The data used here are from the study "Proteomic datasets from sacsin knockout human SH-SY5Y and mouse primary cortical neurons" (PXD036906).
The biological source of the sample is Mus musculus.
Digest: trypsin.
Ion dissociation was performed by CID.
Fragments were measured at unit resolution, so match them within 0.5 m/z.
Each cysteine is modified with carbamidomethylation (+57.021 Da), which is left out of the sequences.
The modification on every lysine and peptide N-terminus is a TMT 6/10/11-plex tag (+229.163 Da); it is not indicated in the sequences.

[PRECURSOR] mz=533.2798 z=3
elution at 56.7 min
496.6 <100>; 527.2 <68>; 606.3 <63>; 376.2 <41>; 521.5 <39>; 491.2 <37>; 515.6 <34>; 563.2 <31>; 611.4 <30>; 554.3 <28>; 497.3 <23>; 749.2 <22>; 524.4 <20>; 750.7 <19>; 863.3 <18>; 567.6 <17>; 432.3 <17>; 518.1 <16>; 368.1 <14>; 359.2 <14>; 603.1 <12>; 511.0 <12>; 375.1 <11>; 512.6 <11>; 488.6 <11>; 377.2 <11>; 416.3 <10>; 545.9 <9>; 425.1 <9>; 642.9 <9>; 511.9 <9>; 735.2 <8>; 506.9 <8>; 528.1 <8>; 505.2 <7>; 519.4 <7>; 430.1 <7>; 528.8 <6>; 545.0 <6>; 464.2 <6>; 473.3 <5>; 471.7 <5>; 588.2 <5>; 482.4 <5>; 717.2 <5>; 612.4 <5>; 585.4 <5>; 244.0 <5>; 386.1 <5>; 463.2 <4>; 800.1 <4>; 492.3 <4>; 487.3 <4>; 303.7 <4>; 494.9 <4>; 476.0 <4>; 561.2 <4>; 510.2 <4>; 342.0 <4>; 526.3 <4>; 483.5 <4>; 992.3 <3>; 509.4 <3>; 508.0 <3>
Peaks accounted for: 376.2 is y1; 491.2 is y2; 606.3 is y3; 303.7 is y3++; 735.2 is y4; 368.1 is y4++; 425.1 is y5++; 518.1 is y6++; 563.2 is b3; 749.2 is b4; 375.1 is b4++; 863.3 is b5; 432.3 is b5++; 992.3 is b6; 496.6 is b6++; 554.3 is b7++; 611.4 is b8++; 588.2 is y3-H2O; 416.3 is y5-H2O++; 359.2 is y1-NH3 or y4-H2O++; 527.2 is precursor-H2O+++; 377.2 is y1 M+1; 492.3 is y2 M+1
Sequences that fit:
1. IGYWNEDDK | 99%
Molecular formula: C67[13C]8H110N14[15N]2O22
Calculated monoisotopic mass: 1596.8190 Da
Precursor mass error: -0.9 ppm
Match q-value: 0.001
Source protein: Glutamate receptor 1 (Gria1, P23818)
Position in protein: 379-387
Species: Mus musculus
Observed mass: 1596.818 Da